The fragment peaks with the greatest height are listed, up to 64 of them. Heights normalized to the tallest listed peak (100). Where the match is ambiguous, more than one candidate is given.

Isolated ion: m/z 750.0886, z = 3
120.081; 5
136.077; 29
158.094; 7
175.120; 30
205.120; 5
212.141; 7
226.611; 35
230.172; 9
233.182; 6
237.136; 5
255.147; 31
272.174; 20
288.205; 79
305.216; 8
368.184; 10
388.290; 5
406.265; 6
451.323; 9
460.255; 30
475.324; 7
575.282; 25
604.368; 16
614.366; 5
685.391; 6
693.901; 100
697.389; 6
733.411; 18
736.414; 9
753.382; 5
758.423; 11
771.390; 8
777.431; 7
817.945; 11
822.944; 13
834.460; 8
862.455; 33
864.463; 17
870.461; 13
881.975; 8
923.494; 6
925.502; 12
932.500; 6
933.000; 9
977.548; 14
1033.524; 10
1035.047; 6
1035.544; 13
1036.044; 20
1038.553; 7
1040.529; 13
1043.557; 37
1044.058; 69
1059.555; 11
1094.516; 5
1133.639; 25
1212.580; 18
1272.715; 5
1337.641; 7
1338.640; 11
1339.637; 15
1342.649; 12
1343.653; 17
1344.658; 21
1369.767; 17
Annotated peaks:
mz,ion
175.12,y1 +R
272.17,y2 +P
614.37,y5 +QTL
777.43,y6 +Y
864.46,y7 +S
977.55,y8 +I
1133.64,y10 +GV
693.90,y12 2+ +PR
758.42,y13 2+ +E
822.94,y14 2+ +E
475.32,b2 +[TMTpro]-GL
604.37,b3 +E
733.41,b4 +E
862.46,b5 +E
736.41,b11 2+
817.95,b12 2+ +Y
881.98,b13 2+ +Q
932.50,b14 2+ +T
158.09,y1-NH3
255.15,y2-NH3
1272.72,y11-NH3
1369.77,y12-NH3
685.39,y12-NH3 2+
923.49,b14-H2O 2+
834.46,a5
136.08,imm Y
305.22,tag ion
933.00,b14 2+ iso1
Proposed sequence: [TMTpro]-GLEEEPRGVISYQTLPR [99%]
PTMs: a TMTpro tag on the N-terminus
Elemental formula: C93[13C]7H163N25[15N]2O31
Calculated monoisotopic mass: 2247.2184 Da
Explained intensity: 45%
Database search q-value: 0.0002
From protein: Pleckstrin homology domain containing, family A member 5 (Plekha5, E9Q6H8)
Organism: Mus musculus
Precursor neutral mass: 2247.244 Da
Order not shown by the fragments: G1-L2, P6-R7, G8-V9

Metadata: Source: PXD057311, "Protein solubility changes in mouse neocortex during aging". Sample source (organism): Mus musculus. The sample: run type: fraction series; material: neocortex; fraction: basic pH fraction 54. enzyme=trypsin. Fragmentation was carried out by HCD, with Orbitrap Exploris 480 as the instrument.